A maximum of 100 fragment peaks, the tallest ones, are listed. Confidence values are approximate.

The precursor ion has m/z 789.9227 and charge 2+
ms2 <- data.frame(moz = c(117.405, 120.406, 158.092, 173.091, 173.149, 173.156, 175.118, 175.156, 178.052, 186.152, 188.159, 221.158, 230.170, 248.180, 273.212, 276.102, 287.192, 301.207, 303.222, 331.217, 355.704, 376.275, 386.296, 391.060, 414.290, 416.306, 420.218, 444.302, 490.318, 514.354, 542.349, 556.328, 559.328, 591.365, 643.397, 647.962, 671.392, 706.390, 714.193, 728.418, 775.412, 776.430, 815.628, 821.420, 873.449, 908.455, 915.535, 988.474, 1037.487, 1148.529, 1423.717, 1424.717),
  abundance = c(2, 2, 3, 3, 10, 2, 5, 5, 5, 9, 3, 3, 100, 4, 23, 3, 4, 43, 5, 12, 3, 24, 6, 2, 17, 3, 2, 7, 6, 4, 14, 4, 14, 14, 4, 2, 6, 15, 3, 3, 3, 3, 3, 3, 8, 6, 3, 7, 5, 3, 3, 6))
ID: [+229.1629]-AIQESN[+0.9840]DTNK[+229.1629]
Certainty: 99%
Chemical formula: C60[13C]8H113N15[15N]2O25; Error: +0.4 ppm; Share of listed intensity explained: 68%; Backbone bonds with an ion: 9 of 9; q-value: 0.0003; Protein: UPF0729 protein C18orf32 (C18orf32, Q8TCD1); Protein positions: 40-49; Precursor neutral mass: 1577.831 Da; Stretches of unproven order: none
Peak annotations:
230.170,tag ion
273.212,a1
301.207,b1
376.275,y1
386.296,a2
414.290,b2
490.318,y2
514.354,a3
542.349,b3
591.365,y3
643.397,a4
671.392,b4
706.390,y4
821.420,y5
873.449,b6
908.455,y6
988.474,b7
1037.487,y7
1148.529,y8-NH3

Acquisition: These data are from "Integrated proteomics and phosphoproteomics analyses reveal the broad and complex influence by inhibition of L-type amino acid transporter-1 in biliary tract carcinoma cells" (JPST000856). The sample derives from Homo sapiens. Sample details: strain: HuCCT1; material: biliary tract cancer cells; extract: whole proteome. The peptides result from digestion with trypsin. Instrument | Q Exactive.